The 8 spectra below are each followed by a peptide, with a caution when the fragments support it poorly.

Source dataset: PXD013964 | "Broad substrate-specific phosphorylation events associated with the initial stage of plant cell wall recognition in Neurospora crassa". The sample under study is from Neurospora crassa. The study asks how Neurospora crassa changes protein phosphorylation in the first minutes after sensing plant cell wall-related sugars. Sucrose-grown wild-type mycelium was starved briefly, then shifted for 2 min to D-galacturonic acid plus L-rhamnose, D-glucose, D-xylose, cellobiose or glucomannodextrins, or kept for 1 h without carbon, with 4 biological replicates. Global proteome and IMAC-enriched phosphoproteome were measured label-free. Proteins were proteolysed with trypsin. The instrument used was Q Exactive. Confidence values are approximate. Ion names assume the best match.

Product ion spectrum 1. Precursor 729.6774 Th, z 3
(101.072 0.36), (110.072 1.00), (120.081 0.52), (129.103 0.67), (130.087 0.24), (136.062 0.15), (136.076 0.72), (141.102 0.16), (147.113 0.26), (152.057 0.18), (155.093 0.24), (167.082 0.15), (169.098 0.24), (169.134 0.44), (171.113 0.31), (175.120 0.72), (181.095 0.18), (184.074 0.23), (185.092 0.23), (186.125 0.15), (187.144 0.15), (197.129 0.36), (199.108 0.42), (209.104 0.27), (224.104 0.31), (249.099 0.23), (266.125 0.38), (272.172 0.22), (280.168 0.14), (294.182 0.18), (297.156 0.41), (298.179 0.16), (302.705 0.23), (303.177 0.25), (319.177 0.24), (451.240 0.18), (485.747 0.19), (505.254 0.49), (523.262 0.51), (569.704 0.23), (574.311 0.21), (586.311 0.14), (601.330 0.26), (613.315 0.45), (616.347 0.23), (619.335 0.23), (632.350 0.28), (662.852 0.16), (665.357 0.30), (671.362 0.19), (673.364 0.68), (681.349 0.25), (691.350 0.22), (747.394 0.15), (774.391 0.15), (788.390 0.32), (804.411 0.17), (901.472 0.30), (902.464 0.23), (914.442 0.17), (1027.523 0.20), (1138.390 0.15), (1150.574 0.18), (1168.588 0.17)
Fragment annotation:
- 147.113: y1 +K
- 619.335: y5
- 747.394: y6 +Q
- 804.411: y7 +G
- 901.472: y8 +P
- 451.240: y8++
- 266.125: b2 +HQ
- 523.262: b5 +ASV
- 691.350: b7 +PA
- 129.103: y1-H2O
- 130.087: y1-NH3
- 485.747: y9-H3PO4++
- 1168.588: y11-H3PO4
- 249.099: b2-NH3
- 505.254: b5-H2O
- 297.156: int. PAQ
- 101.072: imm(Q)
- 110.072: imm(H)
ID: HQASVPAQTPTS(+79.97)PGQAMNRK via the M+1 peak (0.85); HQASVPAQT(+79.97)PTSPGQAMNRK via the M+1 peak (0.10)
Same sequence; the site is what is uncertain.
Bond coverage: 8 of 19; Species: Neurospora crassa

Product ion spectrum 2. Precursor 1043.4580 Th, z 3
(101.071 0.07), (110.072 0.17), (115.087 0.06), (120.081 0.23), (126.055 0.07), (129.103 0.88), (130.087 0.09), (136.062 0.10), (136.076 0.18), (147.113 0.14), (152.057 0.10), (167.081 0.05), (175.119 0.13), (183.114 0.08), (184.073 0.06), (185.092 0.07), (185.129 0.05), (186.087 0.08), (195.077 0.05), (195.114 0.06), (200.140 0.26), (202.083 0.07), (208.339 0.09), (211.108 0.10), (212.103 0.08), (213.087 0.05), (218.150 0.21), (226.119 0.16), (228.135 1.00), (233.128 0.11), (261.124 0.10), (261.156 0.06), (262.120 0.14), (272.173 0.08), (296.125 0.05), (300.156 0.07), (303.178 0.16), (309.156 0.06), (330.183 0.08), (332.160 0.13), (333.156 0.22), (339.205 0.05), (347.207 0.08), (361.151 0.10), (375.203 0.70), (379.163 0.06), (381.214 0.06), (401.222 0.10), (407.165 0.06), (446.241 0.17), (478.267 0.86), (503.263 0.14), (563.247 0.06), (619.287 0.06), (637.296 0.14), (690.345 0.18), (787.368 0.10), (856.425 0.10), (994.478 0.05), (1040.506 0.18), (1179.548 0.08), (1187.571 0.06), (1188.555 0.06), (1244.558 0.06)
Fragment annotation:
- 147.113: y1 +K
- 218.150: y2 +A
- 381.214: y3 +Y
- 478.267: y4 +P
- 690.345: y6 +PD
- 228.135: b2 +IN
- 375.203: b3 +F
- 446.241: b4 +A
- 129.103: y1-H2O
- 130.087: y1-NH3
- 856.425: y8-H3PO4
- 1040.506: y10-H3PO4
- 1187.571: y11-H3PO4
- 211.108: b2-NH3
- 200.140: a2
- 347.207: a3
- 167.081: int. PS-H2O
- 184.073: int. SN-H2O
- 185.092: int. PS
- 195.114: int. PP
- 202.083: int. SN
- 213.087: int. PD
- 233.128: int. PY-CO
- 261.124: int. PY
- 262.120: int. NF
- 332.160: int. FPS
- 333.156: int. NFA
- 407.165: int. PGHD
- 110.072: imm(H)
- 120.081: imm(F)
- 136.076: imm(Y)
ID: INFAKPPSASNT(+79.97)PGHDGAFPSPS(+79.97)PDPYAK via the M+1 peak (0.25); INFAKPPSASNT(+79.97)PGHDGAFPS(+79.97)PSPDPYAK via the M+1 peak (0.20); INFAKPPS(+79.97)ASNTPGHDGAFPSPS(+79.97)PDPYAK via the M+1 peak (0.15); INFAKPPS(+79.97)ASNTPGHDGAFPS(+79.97)PSPDPYAK via the M+1 peak (0.10)
Same sequence; the site is what is uncertain.

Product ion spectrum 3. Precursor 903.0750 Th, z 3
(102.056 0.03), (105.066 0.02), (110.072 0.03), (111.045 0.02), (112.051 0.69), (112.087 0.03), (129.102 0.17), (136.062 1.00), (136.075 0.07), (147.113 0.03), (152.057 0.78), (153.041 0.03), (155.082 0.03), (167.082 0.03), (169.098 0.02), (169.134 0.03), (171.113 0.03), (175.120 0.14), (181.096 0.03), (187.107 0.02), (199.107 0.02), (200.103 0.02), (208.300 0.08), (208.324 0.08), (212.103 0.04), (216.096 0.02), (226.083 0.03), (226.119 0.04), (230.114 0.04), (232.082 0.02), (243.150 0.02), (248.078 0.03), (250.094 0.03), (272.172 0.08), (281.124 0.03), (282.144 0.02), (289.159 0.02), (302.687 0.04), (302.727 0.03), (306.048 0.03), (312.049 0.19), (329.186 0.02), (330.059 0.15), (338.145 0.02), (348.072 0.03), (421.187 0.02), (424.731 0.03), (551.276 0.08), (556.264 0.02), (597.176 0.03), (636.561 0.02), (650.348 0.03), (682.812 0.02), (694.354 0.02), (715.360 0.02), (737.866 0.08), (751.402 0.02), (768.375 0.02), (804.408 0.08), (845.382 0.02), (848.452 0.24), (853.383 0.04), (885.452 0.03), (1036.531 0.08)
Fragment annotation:
- 175.120: y1 +R
- 551.276: y5
- 650.348: y6 +V
- 751.402: y7 +T
- 848.452: y8 +P
- 424.731: y8++
- 1036.531: y10 +ST
- 715.360: b7
- 737.866: y16-H3PO4++
- 102.056: imm(E)
- 112.087: imm(R-NH3)
ID: TKDGAEIETSTPGGS(+79.97)GTSTPTVTSSTR via the M+2 peak (0.40); TKDGAEIETSTPGGSGT(+79.97)STPTVTSSTR via the M+2 peak (0.35); TKDGAEIETST(+79.97)PGGSGTSTPTVTSSTR via the M+2 peak (0.10)
Same sequence; the site is what is uncertain.

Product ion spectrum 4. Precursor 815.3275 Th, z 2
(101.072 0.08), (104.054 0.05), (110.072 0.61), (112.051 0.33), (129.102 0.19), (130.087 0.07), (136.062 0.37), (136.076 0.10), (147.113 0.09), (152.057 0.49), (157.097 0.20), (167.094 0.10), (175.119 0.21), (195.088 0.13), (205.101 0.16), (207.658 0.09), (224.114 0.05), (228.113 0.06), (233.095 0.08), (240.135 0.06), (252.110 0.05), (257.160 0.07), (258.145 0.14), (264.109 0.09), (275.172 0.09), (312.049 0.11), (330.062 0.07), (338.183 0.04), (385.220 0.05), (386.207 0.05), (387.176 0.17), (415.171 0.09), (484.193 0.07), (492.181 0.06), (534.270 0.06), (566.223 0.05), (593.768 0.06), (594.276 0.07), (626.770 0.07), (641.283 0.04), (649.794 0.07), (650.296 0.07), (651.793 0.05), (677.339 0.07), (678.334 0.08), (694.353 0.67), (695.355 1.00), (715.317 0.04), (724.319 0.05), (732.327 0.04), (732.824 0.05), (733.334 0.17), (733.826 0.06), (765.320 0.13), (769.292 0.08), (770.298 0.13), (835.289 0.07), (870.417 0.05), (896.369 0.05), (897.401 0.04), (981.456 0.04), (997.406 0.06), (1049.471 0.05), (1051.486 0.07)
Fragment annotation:
- 147.113: y1 +K
- 275.172: y2 +Q
- 534.270: y4 +MQ
- 870.417: y7 +HAQ
- 233.095: b2 +TM
- 129.102: y1-H2O
- 130.087: y1-NH3
- 257.160: y2-H2O
- 258.145: y2-NH3
- 385.220: y3-H2O
- 386.207: y3-NH3
- 981.456: y8-H2O
- 649.794: y11-H3PO4++
- 715.317: y12-H3PO4++
- 997.406: b9-H3PO4
- 205.101: a2
- 101.072: imm(Q)
- 104.054: imm(M)
- 110.072: imm(H)
- 650.296: y11-H3PO4++ M+1
ID: TMTDT(+79.97)EHAQMQQK via the M+1 peak (0.55); TMT(+79.97)DTEHAQMQQK via the M+1 peak (0.40)
Same sequence; the site is what is uncertain.
Species: Neurospora crassa

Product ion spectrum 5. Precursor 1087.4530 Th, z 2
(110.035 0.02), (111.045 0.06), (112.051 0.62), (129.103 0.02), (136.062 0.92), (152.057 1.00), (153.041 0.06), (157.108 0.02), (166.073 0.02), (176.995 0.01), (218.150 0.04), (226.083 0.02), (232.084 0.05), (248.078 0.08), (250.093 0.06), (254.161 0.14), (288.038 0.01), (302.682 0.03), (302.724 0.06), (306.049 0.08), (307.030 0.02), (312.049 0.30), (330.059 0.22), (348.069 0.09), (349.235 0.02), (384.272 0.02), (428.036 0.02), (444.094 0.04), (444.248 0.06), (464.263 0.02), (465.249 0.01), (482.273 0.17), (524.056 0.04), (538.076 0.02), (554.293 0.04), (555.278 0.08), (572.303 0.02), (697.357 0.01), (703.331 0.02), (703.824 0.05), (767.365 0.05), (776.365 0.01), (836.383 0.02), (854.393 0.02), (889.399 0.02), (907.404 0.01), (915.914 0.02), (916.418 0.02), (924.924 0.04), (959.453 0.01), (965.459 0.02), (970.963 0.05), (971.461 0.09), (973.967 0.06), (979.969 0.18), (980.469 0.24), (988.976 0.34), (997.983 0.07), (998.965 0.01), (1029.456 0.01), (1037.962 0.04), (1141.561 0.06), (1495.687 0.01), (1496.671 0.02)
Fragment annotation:
- 218.150: y2 +AK
- 444.248: y4 +PE
- 572.303: y5 +Q
- 1141.561: y10
- 254.161: b2 +RP
- 482.273: b4 +LD
- 129.103: y1-H2O
- 554.293: y5-H2O
- 555.278: y5-NH3
- 349.235: b3-H2O
- 464.263: b4-H2O
- 465.249: b4-NH3
- 767.365: b7-H3PO4
- 1037.962: precursor-H3PO4++
ID: RPLDESS(+79.97)S(+79.97)PSRNDQPEAK via the M+1 peak (0.40); RPLDES(+79.97)SS(+79.97)PSRNDQPEAK via the M+1 peak (0.40)
Same sequence; the site is what is uncertain.

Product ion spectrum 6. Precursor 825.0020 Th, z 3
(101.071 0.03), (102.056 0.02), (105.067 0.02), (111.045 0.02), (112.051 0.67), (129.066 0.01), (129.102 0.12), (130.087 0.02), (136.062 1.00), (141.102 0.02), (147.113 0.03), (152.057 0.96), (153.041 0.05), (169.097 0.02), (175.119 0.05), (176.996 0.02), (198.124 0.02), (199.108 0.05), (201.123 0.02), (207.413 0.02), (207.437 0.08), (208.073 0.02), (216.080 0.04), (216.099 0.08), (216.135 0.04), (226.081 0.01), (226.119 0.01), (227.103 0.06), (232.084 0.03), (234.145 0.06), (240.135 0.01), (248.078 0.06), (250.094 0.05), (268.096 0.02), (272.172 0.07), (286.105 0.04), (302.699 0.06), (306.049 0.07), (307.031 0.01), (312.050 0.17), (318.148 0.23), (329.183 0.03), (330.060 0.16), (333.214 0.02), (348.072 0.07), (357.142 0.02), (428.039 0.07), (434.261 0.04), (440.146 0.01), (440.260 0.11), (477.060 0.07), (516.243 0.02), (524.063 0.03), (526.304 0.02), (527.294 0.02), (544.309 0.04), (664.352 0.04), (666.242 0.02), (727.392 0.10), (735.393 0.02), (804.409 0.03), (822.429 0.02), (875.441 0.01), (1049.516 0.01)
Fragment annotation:
- 147.113: y1 +K
- 234.145: y2 +S
- 333.214: y3 +V
- 434.261: y4 +T
- 664.352: y6 +TE
- 735.393: y7 +A
- 822.429: y8 +S
- 216.135: b2 +SK
- 544.309: b5 +SQI
- 129.102: y1-H2O
- 130.087: y1-NH3
- 804.409: y8-H2O
- 875.441: y9-H2O
- 1049.516: y11-H3PO4
- 198.124: b2-H2O
- 199.108: b2-NH3
- 526.304: b5-H2O
- 101.071: imm(Q)
- 102.056: imm(E)
ID: SKSQIPES(+79.97)SDGESS(+79.97)ASATETVSK via the M+1 peak (0.15); SKSQIPESS(+79.97)DGESS(+79.97)ASATETVSK via the M+1 peak (0.15); SKSQIPES(+79.97)SDGESSAS(+79.97)ATETVSK via the M+1 peak (0.10); SKSQIPES(+79.97)SDGES(+79.97)SASATETVSK via the M+1 peak (0.10)
Same sequence; the site is what is uncertain.

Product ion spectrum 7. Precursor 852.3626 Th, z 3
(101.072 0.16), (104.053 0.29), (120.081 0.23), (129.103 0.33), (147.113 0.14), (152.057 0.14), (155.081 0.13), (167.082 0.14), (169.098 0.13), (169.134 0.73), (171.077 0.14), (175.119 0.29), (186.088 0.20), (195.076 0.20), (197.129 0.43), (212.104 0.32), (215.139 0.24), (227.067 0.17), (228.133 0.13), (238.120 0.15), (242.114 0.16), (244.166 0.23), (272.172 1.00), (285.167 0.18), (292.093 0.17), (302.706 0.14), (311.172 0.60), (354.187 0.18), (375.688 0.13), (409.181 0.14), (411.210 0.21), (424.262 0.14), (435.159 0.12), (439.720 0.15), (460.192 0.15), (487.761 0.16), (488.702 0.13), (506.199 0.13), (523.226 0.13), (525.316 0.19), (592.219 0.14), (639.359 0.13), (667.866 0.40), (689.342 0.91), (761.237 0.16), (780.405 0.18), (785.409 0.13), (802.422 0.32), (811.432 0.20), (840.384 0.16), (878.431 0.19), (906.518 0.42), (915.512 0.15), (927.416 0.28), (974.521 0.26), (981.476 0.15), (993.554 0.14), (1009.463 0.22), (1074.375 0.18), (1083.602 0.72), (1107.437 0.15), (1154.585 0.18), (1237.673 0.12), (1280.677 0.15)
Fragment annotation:
- 147.113: y1 +K
- 244.166: y2 +P
- 840.384: y8
- 927.416: y9 +S
- 285.167: b2 +RQ
- 761.237: b6
- 1074.375: b10
- 129.103: y1-H2O
- 354.187: b3-H3PO4
- 592.219: b5-H3PO4
- 460.192: b9-H3PO4++
- 488.702: b10-H3PO4++
- 1107.437: b11-H3PO4
- 101.072: imm(Q)
- 104.053: imm(M)
ID: RQS(+79.97)S(+79.97)AAGQAGMPVNLSGTGLTS(+79.97)PK (0.55); RQS(+79.97)S(+79.97)AAGQAGMPVNLSGTGLT(+79.97)SPK (0.20); RQS(+79.97)S(+79.97)AAGQAGMPVNLSGT(+79.97)GLTSPK (0.05)
Same sequence; the site is what is uncertain.
Species: Neurospora crassa

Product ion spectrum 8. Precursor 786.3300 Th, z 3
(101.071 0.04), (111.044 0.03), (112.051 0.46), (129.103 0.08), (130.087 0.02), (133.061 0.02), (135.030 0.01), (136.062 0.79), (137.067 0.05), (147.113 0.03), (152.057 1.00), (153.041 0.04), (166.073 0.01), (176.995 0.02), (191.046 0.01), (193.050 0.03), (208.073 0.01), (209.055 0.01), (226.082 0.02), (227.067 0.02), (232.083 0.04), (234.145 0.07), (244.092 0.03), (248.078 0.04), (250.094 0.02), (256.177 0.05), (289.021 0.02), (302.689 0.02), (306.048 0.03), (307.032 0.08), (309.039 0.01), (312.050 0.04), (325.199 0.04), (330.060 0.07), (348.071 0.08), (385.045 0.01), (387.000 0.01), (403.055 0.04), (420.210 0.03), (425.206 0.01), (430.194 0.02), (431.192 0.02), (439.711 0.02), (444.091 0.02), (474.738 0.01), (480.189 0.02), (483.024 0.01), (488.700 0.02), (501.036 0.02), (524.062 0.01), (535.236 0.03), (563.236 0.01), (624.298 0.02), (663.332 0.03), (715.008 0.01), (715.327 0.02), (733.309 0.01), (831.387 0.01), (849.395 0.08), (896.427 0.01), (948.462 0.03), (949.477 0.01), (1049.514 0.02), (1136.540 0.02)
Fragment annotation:
- 147.113: y1 +K
- 234.145: y2 +S
- 420.210: y4 +GE
- 535.236: y5 +D
- 663.332: y6 +K
- 849.395: y8 +GE
- 425.206: y8++
- 948.462: y9 +V
- 474.738: y9++
- 1049.514: y10 +T
- 1136.540: y11 +S
- 256.177: b2 +RV
- 129.103: y1-H2O
- 130.087: y1-NH3
- 831.387: y8-H2O
- 624.298: y12-NH3++
- 325.199: b3-H3PO4
- 563.236: b5-H3PO4
- 101.071: imm(Q)
ID: RVS(+79.97)GT(+79.97)STQDQSTVGEKDGESK via the M+1 peak (0.40); RVS(+79.97)GTS(+79.97)TQDQSTVGEKDGESK via the M+1 peak (0.20); RVS(+79.97)GTST(+79.97)QDQSTVGEKDGESK via the M+1 peak (0.15)
Same sequence; the site is what is uncertain.